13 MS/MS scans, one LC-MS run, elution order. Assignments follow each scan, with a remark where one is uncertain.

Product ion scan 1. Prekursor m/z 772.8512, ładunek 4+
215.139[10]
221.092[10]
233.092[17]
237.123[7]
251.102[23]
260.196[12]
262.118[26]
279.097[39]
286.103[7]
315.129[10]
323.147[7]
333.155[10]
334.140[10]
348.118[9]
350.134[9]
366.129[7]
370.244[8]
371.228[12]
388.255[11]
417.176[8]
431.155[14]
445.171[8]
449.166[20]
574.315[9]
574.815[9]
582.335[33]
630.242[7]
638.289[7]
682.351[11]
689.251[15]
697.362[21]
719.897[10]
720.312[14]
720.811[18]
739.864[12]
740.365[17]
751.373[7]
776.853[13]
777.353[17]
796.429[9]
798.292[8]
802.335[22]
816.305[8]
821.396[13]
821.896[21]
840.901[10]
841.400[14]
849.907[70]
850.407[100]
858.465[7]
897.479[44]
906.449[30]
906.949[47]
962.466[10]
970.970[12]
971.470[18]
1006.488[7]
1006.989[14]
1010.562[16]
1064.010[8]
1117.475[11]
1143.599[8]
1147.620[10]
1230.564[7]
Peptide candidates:
#1 YDSTYGQ(deam)FNAEIGYDTDHITVDGHQIK 70%
#2 YDSTYGQFN(deam)AEIGYDTDHITVDGHQIK 20%
#3 YDSTYGQFNAEIGYDTDHITVDGHQIK isolated at M+1 5%
Assignments, taking the likeliest candidate: y2 260.196 | y3 388.255 | y5 582.335 | y6 697.362 | y7 796.429 | y8 897.479 | y9 1010.562 | y10 1147.620 | y10^2 574.315 | y12^2 682.351 | y13^2 739.864 | y14^2 821.396 | y15^2 849.907 | y16^2 906.449 | y17^2 970.970 | y18^2 1006.488 | b2 279.097 | b3 366.129 | b5 630.242 | b7 816.305 | y3-H2O 370.244 | y3-NH3 371.228 | y15-H2O^2 840.901 | y15-NH3^2 841.400 | b3-H2O 348.118 | b4-H2O 449.166 | b7-H2O 798.292 | a2 251.102 | internal-IT 215.139 | internal-YG 221.092 | internal-FN 262.118 | internal-NAE 315.129 | internal-GHQ 323.147 | internal-FNA 333.155 | internal-GQ(deam)F 334.140 | internal-YGQ(deam) 350.134 | y10^2 13C 574.815 | y13^2 13C 740.365 | y14^2 13C 821.896 | y15^2 13C 850.407 | y16^2 13C 906.949 | y17^2 13C 971.470 | y18^2 13C 1006.989

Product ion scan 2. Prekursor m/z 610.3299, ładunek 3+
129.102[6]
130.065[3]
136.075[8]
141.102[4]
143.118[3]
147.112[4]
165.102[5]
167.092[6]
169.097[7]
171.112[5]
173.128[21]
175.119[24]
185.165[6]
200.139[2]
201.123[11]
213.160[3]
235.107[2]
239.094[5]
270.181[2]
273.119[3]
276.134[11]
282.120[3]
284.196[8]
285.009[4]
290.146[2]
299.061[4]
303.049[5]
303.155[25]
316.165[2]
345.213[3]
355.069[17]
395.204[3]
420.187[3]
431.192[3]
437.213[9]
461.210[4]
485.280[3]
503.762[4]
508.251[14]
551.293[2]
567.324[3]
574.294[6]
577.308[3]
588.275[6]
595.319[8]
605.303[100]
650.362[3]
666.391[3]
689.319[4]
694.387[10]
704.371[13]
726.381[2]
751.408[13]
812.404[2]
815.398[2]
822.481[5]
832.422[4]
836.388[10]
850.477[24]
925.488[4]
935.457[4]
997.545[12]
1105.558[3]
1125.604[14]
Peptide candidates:
#1 SLLSH(cam)VGVFQVPAFDR 70%
Assignments: y1 175.119 | y2 290.146 | y3 437.213 | y4 508.251 | y5 605.303 | y5^2 303.155 | y6 704.371 | y7 832.422 | b2 201.123 | b5 595.319 | b6 694.387 | b7 751.408 | b8 850.477 | b9 997.545 | b10 1125.604 | y2-NH3 273.119 | y3-NH3 420.187 | y5-NH3 588.275 | y7-NH3 815.398 | b5-H2O 577.308 | a2 173.128 | a5 567.324 | a6 666.391 | a8 822.481 | internal-PA-CO 141.102 | internal-PA 169.097 | internal-FQ 276.134 | internal-SH(cam) 282.120 | internal-PAF 316.165 | internal-LSH(cam) 395.204 | internal-PAFD 431.192

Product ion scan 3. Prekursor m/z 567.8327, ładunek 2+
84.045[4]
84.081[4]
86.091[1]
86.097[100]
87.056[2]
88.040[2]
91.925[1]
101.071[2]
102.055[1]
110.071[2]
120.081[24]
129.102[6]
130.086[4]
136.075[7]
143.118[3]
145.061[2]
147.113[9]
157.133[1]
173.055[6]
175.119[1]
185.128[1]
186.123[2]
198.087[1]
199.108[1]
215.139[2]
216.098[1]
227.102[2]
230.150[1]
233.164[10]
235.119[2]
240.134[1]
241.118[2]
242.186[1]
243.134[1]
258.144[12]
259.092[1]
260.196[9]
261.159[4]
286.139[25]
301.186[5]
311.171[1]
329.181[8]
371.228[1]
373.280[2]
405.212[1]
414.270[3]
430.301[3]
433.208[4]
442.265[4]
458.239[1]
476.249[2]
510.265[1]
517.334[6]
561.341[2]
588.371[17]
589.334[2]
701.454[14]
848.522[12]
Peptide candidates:
#1 DGLFIASGIIK isolated at M+1 99%
Assignments: y1 147.113 | y2 260.196 | y3 373.280 | y4 430.301 | y5 517.334 | y6 588.371 | y7 701.454 | y8 848.522 | b2 173.055 | b3 286.139 | b4 433.208 | y1-H2O 129.102 | y1-NH3 130.086 | y2-H2O 242.186 | a1 88.040 | a2 145.061 | a3 258.144 | a4 405.212 | internal-IA-CO 157.133 | internal-IA 185.128 | internal-ASG-H2O 198.087 | internal-ASG 216.098 | internal-LF-CO 233.164 | internal-LF 261.159 | internal-IASG 329.181 | internal-SGII 371.228 | immonium K-NH3 84.081 | immonium L/I 86.097 | immonium F 120.081

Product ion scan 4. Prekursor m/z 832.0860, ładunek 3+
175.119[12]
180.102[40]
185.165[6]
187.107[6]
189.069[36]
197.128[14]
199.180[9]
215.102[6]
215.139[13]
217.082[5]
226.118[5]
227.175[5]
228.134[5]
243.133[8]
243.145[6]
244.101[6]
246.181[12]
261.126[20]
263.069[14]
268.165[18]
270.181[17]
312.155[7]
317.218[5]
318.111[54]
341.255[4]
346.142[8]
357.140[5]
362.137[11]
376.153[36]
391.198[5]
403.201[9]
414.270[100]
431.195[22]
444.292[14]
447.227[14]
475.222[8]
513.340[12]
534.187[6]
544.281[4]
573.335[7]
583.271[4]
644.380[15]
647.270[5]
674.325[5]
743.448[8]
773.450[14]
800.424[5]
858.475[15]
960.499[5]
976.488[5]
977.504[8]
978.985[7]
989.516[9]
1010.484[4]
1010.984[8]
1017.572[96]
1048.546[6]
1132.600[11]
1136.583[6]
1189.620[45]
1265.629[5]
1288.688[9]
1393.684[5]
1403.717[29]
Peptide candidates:
#1 YFSYLRIM(ox)DVGDPFSLEGIVR isolated at M+1 99%
Assignments: y1 175.119 | y4 444.292 | y5 573.335 | y7 773.450 | y9 1017.572 | y10 1132.600 | y11 1189.620 | y12 1288.688 | y13 1403.717 | y18^2 1048.546 | internal-GIV 270.181 | internal-M(ox)DV 362.137 | internal-IM(ox)D 376.153 | internal-IM(ox)DV 475.222

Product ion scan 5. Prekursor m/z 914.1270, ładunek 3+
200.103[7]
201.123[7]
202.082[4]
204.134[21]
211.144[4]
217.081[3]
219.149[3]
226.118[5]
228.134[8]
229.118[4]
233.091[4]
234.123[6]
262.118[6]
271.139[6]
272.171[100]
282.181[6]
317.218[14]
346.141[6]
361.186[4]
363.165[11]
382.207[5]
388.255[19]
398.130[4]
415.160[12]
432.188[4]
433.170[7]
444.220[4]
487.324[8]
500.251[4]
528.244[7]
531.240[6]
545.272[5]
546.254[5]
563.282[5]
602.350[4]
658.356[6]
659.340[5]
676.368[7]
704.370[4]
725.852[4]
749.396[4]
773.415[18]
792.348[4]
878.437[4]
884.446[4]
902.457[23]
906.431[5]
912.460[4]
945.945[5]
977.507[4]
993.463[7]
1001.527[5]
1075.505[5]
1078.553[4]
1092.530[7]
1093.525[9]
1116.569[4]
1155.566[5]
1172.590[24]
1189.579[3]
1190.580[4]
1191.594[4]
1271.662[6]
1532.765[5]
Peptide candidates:
#1 QAYSLLSESNINFVGNVEGNDVALGK isolated at M+2 98%
Assignments: y2 204.134 | y3 317.218 | y4 388.255 | y5 487.324 | y6 602.350 | y8 773.415 | y9 902.457 | y10 1001.527 | y12 1172.590 | y13 1271.662 | y15 1532.765 | b2 200.103 | b3 363.165 | b5 563.282 | b6 676.368 | b10 1093.525 | y9-H2O 884.446 | y12-NH3 1155.566 | b3-NH3 346.141 | b4-H2O 432.188 | b4-NH3 433.170 | b5-H2O 545.272 | b5-NH3 546.254 | b6-H2O 658.356 | b6-NH3 659.340 | b10-H2O 1075.505 | b11-NH3 1189.579 | internal-SL 201.123 | internal-SN 202.082 | internal-SE 217.081 | internal-NI 228.134 | internal-VE 229.118 | internal-NF-CO 234.123 | internal-NF 262.118 | internal-VGN 271.139 | internal-NFV 361.186 | b11-NH3 13C 1190.580

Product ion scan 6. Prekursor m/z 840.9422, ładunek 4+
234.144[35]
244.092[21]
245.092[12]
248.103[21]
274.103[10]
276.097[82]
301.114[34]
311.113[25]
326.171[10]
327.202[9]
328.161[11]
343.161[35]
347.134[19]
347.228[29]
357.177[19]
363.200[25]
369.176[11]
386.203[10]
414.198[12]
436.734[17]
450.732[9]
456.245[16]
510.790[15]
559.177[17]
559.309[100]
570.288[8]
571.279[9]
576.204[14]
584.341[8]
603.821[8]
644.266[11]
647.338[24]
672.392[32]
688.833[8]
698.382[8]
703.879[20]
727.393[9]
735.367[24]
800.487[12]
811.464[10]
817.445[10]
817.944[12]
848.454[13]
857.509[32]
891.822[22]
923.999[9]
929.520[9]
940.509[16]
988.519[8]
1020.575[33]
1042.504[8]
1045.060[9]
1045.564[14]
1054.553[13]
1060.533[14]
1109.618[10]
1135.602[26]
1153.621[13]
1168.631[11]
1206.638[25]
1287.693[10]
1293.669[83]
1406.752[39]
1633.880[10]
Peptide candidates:
#1 GW(diox)ANDIVNELKLENVNIISADYGKLPDISK 85%
Assignments: y2 234.144 | y3 347.228 | y5 559.309 | y6 672.392 | y7 800.487 | y8 857.509 | y9 1020.575 | y9^2 510.790 | y10 1135.602 | y11 1206.638 | y11^2 603.821 | y12 1293.669 | y12^2 647.338 | y13 1406.752 | y13^2 703.879 | y15 1633.880 | y15^2 817.445 | y17^2 923.999 | y18^2 988.519 | y19^2 1045.060 | b2 276.097 | b3 347.134 | b5 576.204 | b5-NH3 559.177 | a2 248.103 | internal-NE 244.092 | internal-SAD 274.103 | internal-AND 301.114 | internal-LPD 326.171 | internal-IVN 327.202 | internal-NVN 328.161 | internal-NDI 343.161 | internal-NEL 357.177 | internal-ANDI 414.198 | internal-IVNE 456.245 | y15^2 13C 817.944 | y19^2 13C 1045.564

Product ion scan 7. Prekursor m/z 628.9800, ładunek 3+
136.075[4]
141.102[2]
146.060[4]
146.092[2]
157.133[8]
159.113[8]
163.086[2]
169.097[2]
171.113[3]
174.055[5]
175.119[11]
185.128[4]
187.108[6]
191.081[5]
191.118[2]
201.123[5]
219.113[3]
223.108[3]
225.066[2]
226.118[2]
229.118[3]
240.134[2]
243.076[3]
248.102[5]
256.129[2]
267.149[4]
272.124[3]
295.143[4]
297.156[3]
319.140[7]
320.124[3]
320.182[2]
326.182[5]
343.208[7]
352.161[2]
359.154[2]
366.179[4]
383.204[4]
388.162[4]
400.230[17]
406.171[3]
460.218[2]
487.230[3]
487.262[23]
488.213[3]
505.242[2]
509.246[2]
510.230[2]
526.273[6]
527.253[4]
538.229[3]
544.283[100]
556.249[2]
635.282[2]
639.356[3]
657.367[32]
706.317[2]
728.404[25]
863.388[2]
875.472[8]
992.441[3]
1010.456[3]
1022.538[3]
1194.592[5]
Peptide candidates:
#1 AGW(kyn)SVSVGDFFALGSGPAR 85%
Assignments: y1 175.119 | y3 343.208 | y4 400.230 | y5 487.262 | y6 544.283 | y7 657.367 | y8 728.404 | y9 875.472 | y10 1022.538 | y12 1194.592 | b3 319.140 | b4 406.171 | b5 505.242 | b9 863.388 | b10 1010.456 | y3-NH3 326.182 | y4-NH3 383.204 | y6-H2O 526.273 | y6-NH3 527.253 | y7-H2O 639.356 | y7-H2O^2 320.182 | b4-H2O 388.162 | b5-H2O 487.230 | b10-H2O 992.441 | internal-PA-CO 141.102 | internal-AL-CO 157.133 | internal-SV-CO 159.113 | internal-PA 169.097 | internal-LG 171.113 | internal-AL 185.128 | internal-SV 187.108 | internal-FA-CO 191.118 | internal-FA 219.113 | internal-GPA 226.118 | internal-GW(kyn) 248.102 | internal-FF-CO 267.149 | internal-VGD 272.124 | internal-FF 295.143 | internal-GDF 320.124 | internal-SVGD 359.154 | internal-FFA 366.179

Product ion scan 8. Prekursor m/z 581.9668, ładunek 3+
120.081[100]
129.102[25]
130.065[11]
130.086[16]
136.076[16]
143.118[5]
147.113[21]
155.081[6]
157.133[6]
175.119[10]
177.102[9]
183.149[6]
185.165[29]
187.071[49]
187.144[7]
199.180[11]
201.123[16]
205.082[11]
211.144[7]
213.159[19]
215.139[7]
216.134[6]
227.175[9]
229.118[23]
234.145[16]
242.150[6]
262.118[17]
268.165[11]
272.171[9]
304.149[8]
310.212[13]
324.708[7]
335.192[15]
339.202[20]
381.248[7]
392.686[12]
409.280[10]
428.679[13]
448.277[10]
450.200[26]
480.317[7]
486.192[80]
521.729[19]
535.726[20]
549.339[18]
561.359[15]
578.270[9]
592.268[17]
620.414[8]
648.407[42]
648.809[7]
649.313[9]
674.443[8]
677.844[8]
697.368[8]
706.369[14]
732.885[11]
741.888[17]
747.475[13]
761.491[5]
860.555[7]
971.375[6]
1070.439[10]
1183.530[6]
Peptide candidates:
#1 GGFAGLLSDDVIILTSK, carrying a calcium ion in place of two protons (+37.947 Da) at an undetermined site 90%
Assignments: y1 147.113 | y2 234.145 | y3 335.192 | y4 448.277 | y5 561.359 | y6 674.443 | y13^2 706.369 | y14^2 741.888 | b3 262.118 | b10 971.375 | b11 1070.439 | b12 1183.530 | y1-H2O 129.102 | y1-NH3 130.086 | y2-H2O 216.134 | y13-H2O^2 697.368 | y14-H2O^2 732.885 | internal-AGL 242.150 | immonium F 120.081

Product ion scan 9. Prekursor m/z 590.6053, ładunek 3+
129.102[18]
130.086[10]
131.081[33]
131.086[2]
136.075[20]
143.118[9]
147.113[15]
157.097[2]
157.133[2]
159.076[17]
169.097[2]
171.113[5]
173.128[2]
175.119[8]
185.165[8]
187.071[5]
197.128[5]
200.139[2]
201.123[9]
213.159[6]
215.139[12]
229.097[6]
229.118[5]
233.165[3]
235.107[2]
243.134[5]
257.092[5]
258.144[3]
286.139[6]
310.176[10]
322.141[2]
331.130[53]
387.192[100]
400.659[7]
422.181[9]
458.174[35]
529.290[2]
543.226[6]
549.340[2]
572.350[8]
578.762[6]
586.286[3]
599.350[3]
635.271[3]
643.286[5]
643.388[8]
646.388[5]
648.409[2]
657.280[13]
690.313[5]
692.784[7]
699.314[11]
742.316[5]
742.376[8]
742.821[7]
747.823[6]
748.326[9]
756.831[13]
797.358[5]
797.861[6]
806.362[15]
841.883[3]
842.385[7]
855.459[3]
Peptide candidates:
#1 SAVDFLEDLGVEFYK and a potassium ion in place of a proton (+37.956 Da), position not fixed by the fragments 90%
Assignments: y1 147.113 | y2 310.176 | y4 586.286 | y6 742.376 | y7 855.459 | y12^2 756.831 | y13^2 806.362 | y14^2 841.883 | b2 159.076 | b3 258.144 | y1-H2O 129.102 | y1-NH3 130.086 | y11-H2O^2 690.313 | y12-H2O^2 747.823 | y12-NH3^2 748.326 | y13-H2O^2 797.358 | y13-NH3^2 797.861 | a2 131.081 | internal-AVD 286.139 | immonium Y 136.075

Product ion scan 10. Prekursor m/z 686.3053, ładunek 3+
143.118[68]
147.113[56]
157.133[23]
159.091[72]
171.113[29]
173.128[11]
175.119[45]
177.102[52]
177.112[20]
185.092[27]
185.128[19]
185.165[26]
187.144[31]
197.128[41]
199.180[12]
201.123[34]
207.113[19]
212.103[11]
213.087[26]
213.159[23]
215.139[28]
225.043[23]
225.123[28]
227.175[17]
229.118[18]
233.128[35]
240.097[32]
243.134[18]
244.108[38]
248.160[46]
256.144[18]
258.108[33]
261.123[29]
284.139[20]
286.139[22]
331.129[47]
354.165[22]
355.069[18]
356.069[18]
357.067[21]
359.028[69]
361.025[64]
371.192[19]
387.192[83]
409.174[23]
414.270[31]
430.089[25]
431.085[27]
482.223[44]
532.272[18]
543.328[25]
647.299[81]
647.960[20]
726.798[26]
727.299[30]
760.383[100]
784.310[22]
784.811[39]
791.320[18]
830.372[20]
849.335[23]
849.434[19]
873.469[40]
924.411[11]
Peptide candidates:
#1 DPWALFDNPNPFDEITK + a calcium ion in place of two protons (+37.947 Da) (site open) 40%
Assignments: y1 147.113 | y2 248.160 | y7 849.434 | y16^3 647.960 | b2 213.087 | a2 185.092 | immonium W 159.091

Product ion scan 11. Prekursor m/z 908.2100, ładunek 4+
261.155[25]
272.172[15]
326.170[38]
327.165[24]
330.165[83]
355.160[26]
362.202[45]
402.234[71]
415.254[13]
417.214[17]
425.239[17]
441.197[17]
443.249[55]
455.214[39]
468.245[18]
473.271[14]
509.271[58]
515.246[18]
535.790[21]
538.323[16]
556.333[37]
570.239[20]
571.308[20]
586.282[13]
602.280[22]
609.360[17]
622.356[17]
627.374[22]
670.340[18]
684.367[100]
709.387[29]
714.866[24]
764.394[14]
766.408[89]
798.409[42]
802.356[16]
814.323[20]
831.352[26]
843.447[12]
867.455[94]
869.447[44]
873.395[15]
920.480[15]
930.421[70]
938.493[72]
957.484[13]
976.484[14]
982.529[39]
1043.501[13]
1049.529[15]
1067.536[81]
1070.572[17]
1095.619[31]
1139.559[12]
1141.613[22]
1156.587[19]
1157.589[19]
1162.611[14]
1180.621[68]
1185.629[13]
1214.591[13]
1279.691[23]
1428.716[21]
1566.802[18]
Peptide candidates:
#1 LIPLDDEFNVPVEEFFTENDGIILANPNAPTGK isolated at M+1 90%
Assignments: y4 402.234 | y5 473.271 | y7 684.367 | y8 798.409 | y9 869.447 | y10 982.529 | y11 1095.619 | b10 1156.587 | b10-NH3 1139.559 | b10 13C 1157.589

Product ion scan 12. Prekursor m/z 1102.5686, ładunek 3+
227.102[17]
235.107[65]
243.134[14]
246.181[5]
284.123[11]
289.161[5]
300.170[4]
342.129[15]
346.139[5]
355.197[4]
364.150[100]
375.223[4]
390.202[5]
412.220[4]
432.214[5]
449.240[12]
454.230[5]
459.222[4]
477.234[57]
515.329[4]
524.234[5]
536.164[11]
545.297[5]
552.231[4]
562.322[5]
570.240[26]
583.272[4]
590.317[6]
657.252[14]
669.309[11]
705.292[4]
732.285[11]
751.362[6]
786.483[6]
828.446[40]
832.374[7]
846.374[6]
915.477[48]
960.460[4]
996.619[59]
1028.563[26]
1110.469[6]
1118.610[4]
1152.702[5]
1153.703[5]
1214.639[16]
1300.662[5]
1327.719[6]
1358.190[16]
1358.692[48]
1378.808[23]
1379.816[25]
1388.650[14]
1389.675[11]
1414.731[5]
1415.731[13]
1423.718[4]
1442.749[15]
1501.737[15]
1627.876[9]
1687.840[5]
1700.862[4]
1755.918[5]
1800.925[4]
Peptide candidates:
#1 SFELIPEDLDVYKEALDLWLSPNLEEVK isolated at M+1 90%
Assignments: y2 246.181 | y3 375.223 | y7 828.446 | y8 915.477 | y9 1028.563 | y10 1214.639 | y11 1327.719 | y12 1442.749 | y15 1755.918 | y23^2 1358.190 | y24^2 1414.731 | b2 235.107 | b3 364.150 | b4 477.234 | b5 590.317 | y5-H2O^2 300.170 | y8-H2O^2 449.240 | y22-H2O^2 1300.662 | b3-H2O 346.139 | b4-H2O 459.222 | a5 562.322 | internal-PE 227.102 | internal-EL 243.134 | internal-PED 342.129 | internal-FEL 390.202 | internal-LSPN 412.220 | internal-PNLE 454.230 | internal-PEDLD 570.240 | internal-PNLEE 583.272 | internal-PEDLDV 669.309 | y23^2 13C 1358.692

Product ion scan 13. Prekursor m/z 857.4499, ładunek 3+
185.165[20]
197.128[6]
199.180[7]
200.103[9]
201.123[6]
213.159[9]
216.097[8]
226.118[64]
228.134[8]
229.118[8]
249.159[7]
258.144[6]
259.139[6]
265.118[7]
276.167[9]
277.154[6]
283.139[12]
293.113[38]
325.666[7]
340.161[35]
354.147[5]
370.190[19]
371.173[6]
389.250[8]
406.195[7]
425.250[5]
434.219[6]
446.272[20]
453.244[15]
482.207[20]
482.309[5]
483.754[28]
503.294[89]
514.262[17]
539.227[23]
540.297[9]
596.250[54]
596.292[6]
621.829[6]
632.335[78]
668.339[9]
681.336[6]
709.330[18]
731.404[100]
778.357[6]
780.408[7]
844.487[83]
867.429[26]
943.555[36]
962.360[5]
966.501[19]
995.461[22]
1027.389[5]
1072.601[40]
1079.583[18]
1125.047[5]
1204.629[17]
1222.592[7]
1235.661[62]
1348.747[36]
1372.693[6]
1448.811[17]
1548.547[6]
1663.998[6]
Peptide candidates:
#1 C(cam)LPQ(-nh3)GGLSQAQVIYEVIVEGGITR 70%
Assignments: y2 276.167 | y3 389.250 | y4 446.272 | y5 503.294 | y6 632.335 | y7 731.404 | y8 844.487 | y9 943.555 | y10 1072.601 | y11 1235.661 | y12 1348.747 | b3 371.173 | b4 482.207 | b5 539.227 | b6 596.250 | b7 709.330 | b10 995.461 | b12 1222.592 | y2-NH3 259.139 | b8-H2O 778.357 | a7 681.336 | internal-VI-CO 185.165 | internal-QA 200.103 | internal-LS 201.123 | internal-VI 213.159 | internal-SQ 216.097 | internal-QV 228.134 | internal-EV 229.118 | internal-IY-CO 249.159 | internal-GLS 258.144 | internal-YE-CO 265.118 | internal-IY 277.154 | internal-YE 293.113 | internal-IYE 406.195

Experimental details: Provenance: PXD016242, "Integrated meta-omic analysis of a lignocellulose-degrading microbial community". Sample details: organism: SEM1b microbial consortium (Ruminiclostridium thermocellum, Coprothermobacter proteolyticus, Methanothermobacter thermautotrophicus and others); material: cells from culture; medium: spruce cellulose medium; time: 13 h. The sample was digested using trypsin. Precursors were fragmented using HCD; instrument: Q Exactive.